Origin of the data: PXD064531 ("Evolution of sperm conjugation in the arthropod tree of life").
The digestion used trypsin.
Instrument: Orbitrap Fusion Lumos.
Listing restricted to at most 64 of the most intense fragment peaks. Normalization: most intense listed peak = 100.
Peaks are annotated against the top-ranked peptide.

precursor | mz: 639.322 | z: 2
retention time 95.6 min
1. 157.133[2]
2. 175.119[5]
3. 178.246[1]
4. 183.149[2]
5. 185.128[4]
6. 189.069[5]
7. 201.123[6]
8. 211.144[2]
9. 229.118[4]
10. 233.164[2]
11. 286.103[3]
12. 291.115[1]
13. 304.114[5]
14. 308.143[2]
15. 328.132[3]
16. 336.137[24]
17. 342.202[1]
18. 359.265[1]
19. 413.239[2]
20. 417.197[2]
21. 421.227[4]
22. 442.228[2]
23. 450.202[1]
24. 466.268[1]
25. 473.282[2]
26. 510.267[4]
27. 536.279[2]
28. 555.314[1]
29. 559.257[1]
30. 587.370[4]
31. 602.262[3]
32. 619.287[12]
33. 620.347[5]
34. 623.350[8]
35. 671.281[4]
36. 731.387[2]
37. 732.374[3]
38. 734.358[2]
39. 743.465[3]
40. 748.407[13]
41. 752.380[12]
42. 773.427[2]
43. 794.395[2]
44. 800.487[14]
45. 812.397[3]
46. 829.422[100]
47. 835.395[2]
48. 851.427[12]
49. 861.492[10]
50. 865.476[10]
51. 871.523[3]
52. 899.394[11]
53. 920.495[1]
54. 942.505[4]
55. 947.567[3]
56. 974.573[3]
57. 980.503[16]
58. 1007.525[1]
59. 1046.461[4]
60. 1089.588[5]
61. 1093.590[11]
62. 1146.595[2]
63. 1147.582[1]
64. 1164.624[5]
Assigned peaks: y1 at 175.119 | int IP-CO at 183.149 | b2 at 189.069 | int IP at 211.144 | a3 at 308.143 | b3 at 336.137 | y9-H2O^2 at 536.279 | y5-NH3 at 602.262 | y5 at 619.287 | y6 at 732.374 | y7-NH3 at 812.397 | y7 at 829.422 | y8 at 942.505 | y10 at 1146.595
ID: MGFIPLPTMDR (99%)
Elemental formula: C57H92N14O15S2; Calculated monoisotopic mass: 1276.6308 Da; Intensity explained: 43%; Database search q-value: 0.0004; From protein: Phosphodiesterase (g.20970, A0A1B6F756); Position in protein: 391-401
Likely interfering peptide: DLGIHSEM[Oxidation]FAGGVIDLVK, charge 3, m/z 639.66; its peaks: b2 at 229.118 | y3 at 359.265 | y7 at 743.465 | y8 at 800.487 | y9 at 871.523 | b8 at 899.394 | b9 at 1046.461